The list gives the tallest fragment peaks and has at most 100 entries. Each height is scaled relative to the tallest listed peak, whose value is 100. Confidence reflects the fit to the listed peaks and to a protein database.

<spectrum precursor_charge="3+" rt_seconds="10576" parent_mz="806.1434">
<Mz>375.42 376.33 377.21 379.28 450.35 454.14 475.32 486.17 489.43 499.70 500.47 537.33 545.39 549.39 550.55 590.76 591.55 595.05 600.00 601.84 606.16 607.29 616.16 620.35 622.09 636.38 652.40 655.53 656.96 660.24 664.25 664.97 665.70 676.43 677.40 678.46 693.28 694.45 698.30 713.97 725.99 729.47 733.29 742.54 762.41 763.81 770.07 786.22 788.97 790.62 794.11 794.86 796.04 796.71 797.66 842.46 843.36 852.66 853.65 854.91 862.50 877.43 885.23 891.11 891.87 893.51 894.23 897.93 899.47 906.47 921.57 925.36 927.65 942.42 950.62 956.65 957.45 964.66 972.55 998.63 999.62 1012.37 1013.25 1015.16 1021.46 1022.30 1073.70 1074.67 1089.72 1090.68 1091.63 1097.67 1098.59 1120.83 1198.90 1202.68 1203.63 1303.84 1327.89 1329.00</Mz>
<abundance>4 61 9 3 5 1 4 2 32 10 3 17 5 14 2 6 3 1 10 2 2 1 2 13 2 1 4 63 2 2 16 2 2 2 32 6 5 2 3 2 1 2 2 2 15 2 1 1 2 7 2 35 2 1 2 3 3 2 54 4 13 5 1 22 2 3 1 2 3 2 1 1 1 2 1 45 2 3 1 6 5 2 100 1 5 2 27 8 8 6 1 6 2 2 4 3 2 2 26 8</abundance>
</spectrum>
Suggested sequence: [TMT6plex]-N[Deamidated]GTLLIGVVTEPVSLGM[Oxidation]IK[TMT6plex] - probable
PTMs: a TMT 6/10/11-plex tag on the N-terminus, deamidation on N1, oxidation on M17 and a TMT 6/10/11-plex tag on K19 | Formula: C103[13C]8H192N22[15N]2O32S | Calculated monoisotopic mass: 2415.4064 Da | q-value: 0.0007 | Observed mass: 2415.408 Da | Order taken from the database: N1-L5, P12-V13, S14-L15
What each peak is: {"376.33": "y1+", "489.43": "y2+", "893.51": "y6+", "1089.72": "y8+", "729.47": "b5+", "842.46": "b6+", "899.47": "b7+", "998.63": "b8+", "1097.67": "b9+", "549.39": "b9++", "1198.90": "b10+", "600.00": "b10++", "1327.89": "b11+", "664.25": "b11++", "762.41": "b13++", "862.50": "b15++", "891.11": "b16++", "964.66": "b17++", "655.53": "b11-H2O++", "853.65": "b15-H2O++", "475.32": "a3+", "377.21": "y1+ 13C", "999.62": "b8+ 13C", "1090.68": "y8+ 13C", "1098.59": "b9+ 13C", "1329.00": "b11+ 13C"}

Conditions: The sample comes from Paratrimastix pyriformis. Sample conditions: material: cells; tmt channels: differential centrifugation subcellular fractions (LOPIT). The protein sample was treated with trypsin for digestion. The mass spectrometer used was Orbitrap Fusion, with CID as the fragmentation method. Expect fragment mass errors of up to 0.5 m/z.